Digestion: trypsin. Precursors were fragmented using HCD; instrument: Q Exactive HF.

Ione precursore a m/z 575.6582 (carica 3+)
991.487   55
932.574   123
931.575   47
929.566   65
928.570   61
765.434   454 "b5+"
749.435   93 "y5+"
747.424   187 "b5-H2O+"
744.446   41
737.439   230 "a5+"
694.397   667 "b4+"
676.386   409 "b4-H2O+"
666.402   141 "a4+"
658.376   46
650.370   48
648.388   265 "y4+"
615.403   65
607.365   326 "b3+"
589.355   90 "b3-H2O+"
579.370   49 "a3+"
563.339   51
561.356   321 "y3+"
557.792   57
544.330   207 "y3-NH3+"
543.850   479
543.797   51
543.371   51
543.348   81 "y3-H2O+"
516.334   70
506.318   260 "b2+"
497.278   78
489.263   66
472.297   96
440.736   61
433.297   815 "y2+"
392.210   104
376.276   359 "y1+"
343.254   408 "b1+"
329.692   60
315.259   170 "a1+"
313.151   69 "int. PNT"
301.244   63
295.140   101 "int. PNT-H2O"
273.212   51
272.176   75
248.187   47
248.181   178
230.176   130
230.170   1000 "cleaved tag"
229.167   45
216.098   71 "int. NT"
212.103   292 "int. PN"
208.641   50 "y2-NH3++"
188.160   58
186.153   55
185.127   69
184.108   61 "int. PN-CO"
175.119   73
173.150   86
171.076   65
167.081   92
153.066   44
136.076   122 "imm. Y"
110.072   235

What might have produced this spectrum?
[+229.1629]-LYTSAPNTSQGK[+229.1629]
Assignment confidence: 0.99

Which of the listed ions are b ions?
b1, b2, b3, b4 and b5.

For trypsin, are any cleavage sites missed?
None.